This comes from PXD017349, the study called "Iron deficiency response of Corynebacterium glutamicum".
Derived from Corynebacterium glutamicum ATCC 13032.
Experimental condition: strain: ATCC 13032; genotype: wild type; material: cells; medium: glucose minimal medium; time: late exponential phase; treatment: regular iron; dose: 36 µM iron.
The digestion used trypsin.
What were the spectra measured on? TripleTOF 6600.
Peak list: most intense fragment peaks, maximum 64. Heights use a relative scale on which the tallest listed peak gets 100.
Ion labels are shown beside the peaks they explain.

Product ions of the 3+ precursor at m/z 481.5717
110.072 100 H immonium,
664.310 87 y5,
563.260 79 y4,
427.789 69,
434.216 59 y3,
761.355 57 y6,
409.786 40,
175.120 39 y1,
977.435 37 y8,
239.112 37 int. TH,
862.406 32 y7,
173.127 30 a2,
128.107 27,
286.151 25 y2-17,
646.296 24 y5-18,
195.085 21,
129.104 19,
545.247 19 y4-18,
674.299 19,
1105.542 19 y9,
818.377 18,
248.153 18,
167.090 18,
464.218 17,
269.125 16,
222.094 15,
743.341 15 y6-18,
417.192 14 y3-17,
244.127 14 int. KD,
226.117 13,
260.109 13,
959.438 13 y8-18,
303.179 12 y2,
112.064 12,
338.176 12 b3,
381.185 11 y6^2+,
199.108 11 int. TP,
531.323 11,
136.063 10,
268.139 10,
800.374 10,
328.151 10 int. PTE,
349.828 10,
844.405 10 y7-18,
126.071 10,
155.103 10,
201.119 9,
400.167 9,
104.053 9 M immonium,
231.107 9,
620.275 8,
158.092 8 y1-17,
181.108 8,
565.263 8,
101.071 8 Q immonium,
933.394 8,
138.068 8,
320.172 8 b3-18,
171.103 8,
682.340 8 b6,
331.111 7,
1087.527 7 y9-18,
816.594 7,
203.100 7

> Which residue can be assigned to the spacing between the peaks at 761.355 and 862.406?
Delta = 101.051; match: threonine (T) (residue mass 101.048).

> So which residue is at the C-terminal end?
R, that is, arginine.

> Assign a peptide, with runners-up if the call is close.
VTHKDTPTEMQR, probability 99%

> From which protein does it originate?
Formyltetrahydrofolate deformylase (purU, Q8NTC5), residues 260 to 271.

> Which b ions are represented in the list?
b3 and b6.